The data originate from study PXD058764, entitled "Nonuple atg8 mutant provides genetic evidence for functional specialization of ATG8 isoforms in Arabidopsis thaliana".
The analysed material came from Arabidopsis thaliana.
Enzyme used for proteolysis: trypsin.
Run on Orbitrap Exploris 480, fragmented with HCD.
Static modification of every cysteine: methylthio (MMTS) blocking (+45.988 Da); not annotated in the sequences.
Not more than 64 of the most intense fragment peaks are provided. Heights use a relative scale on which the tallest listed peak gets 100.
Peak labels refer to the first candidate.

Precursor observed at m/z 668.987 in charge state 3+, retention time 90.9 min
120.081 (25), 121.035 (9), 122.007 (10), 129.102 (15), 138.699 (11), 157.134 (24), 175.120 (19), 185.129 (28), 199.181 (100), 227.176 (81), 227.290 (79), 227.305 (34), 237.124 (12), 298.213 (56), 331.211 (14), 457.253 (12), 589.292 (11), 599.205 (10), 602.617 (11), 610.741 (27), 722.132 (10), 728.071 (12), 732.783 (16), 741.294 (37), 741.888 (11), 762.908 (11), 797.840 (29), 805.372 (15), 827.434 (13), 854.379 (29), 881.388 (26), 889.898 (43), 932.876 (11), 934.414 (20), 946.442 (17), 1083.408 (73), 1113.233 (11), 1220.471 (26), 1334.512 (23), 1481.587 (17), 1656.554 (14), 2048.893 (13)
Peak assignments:
175.12 y1 +R
331.21 y3 +GV
589.29 y5 +EE
805.37 y7 +SE
934.41 y8 +E
1083.41 y9 +C
1220.47 y10 +H
610.74 y10++
1334.51 y11 +N
1481.59 y12 +F
741.29 y12++
797.84 y13++ +L
854.38 y14++ +L
889.90 y15++ +A
946.44 y16++ +L
227.18 b2 +IL
298.21 b3 +A
732.78 y12-NH3++
881.39 y15-NH3++
199.18 a2
157.13 int LA-CO
185.13 int LA
120.08 Imm-F
Interpretation: ILALLFNHCESEEEGVR - secure
Molecular formula: C86H137N23O28S2; Share of listed intensity explained: 71%; Cleavages seen: 13 of 16; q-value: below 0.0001; Measured neutral mass: 2003.939 Da; Residues the ladder does not order: S11-E12, G15-V16